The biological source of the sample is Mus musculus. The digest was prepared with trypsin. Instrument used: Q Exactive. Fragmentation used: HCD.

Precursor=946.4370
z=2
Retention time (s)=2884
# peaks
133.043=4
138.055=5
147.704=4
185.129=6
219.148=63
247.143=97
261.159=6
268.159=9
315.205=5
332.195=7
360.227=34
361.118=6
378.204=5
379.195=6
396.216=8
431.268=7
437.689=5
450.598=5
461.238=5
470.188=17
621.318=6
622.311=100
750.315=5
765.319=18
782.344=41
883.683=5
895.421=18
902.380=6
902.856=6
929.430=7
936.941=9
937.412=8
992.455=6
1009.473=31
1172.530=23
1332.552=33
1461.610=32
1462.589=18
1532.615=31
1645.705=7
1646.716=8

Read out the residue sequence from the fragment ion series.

The neutral mass calculated from the precursor m/z 946.4370 and charge 2+ is 1890.859 Da.

Starting from water plus a proton (19.018), the y series reads from the C-terminus:
y 268.159: +249.141 = an unassigned stretch
y 396.216: +128.057 = Q
y 622.311: +226.095 = a gap that could be E + P
y 782.344: +160.033 = C(+57.02)
y 895.421: +113.077 = L/I
y 1009.473: +114.052 = N
y 1172.530: +163.057 = Y
y 1332.552: +160.022 = C(+57.02)
y 1461.610: +129.058 = E
Subtract the last y ion from the whole peptide (MH+): 430.26 = an unassigned stretch

b ions in order from the N-terminus, measured from a proton (1.007):
b2 247.143: +246.136 = a gap that could be F + V
b3 360.227: +113.084 = L/I
b4 431.268: +71.041 = A

Together the steps give [gap 246.136]LAEC[Carbamidomethyl]YNLC[Carbamidomethyl][gap 226.095]Q[gap 249.141], with each open stretch written as its mass. L stands for leucine or isoleucine, which have the same mass.

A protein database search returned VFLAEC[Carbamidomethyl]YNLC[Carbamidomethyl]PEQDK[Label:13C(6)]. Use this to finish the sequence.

246.136 Da is VF, whose residues add up to 246.137.
226.095 Da is PE, whose residues add up to 226.095.
249.141 Da is DK[Label:13C(6)], whose residues add up to 249.142.
Calculated mass 1890.859 Da; observed 1890.859 Da.

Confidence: 99%
Annotation: 268.159: y2 +DK[Label:13C(6)] | 396.216: y3 +Q | 622.311: y5 +PE | 782.344: y6 +C[Carbamidomethyl] | 895.421: y7 +L | 1009.473: y8 +N | 1172.530: y9 +Y | 1332.552: y10 +C[Carbamidomethyl] | 1461.610: y11 +E | 1532.615: y12 +A | 1645.705: y13 +L | 247.143: b2 +VF | 360.227: b3 +L | 431.268: b4 +A | 378.204: y3-18 | 379.195: y3-17 | 765.319: y6-17 | 992.455: y8-17 | 219.148: a2 | 185.129: internal-LA | 261.159: internal-FL | 332.195: internal-FLA | 361.118: internal-AEC[Carbamidomethyl] | 461.238: internal-FLAE | 470.188: internal-PEQD | 133.043: immonium C(cam) | 1646.716: y13+i